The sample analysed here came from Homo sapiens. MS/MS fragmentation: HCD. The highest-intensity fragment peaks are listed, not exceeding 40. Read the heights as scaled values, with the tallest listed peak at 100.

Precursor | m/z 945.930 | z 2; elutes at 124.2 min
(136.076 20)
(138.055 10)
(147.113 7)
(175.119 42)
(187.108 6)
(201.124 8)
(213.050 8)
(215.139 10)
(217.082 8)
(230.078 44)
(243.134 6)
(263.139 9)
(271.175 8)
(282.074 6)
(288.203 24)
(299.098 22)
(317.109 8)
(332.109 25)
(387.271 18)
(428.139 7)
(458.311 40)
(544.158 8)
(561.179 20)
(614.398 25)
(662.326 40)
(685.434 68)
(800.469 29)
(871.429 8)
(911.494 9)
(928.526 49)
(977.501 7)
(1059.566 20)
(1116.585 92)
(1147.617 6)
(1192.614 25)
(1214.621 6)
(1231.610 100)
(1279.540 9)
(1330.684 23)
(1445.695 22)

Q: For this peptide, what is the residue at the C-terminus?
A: That is arginine (R).

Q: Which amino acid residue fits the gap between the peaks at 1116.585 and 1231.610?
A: Observed difference: 115.025. Matching residue: aspartate (D). Residue mass: 115.027.

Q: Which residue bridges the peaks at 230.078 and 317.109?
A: The match is serine (S): gap 87.031, residue mass 87.032.

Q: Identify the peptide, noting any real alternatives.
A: NDSEDVDGMQDAGVAVLR
How sure: 99%
Other contenders: none

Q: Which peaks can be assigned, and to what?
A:
y1+	175.12
y2+	288.20
y3+	387.27
y4+	458.31
y6+	614.40
y7+	685.43
y8+	800.47
y9+	928.53
y10+	1059.57
y11+	1116.59
y12+	1231.61
y13+	1330.68
y14+	1445.70
b2+	230.08
b3+	317.11
b5+	561.18
y2-NH3+	271.18
y9-NH3+	911.49
b2-NH3+	213.05
b3-H2O+	299.10
b4-H2O+	428.14
b5-NH3+	544.16
internal-SE	217.08
internal-DSE	332.11

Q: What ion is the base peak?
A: The ion at m/z 1231.610 is y12+, corresponding to the last 12 residues (DGMQDAGVAVLR), charge 1+.

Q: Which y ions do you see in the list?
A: y1, y2, y3, y4, y6, y7, y8, y9, y10, y11, y12, y13 and y14.

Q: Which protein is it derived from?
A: UDP-glucose:glycoprotein glucosyltransferase 1 (UGGT1, Q9NYU2), residues 536 to 553.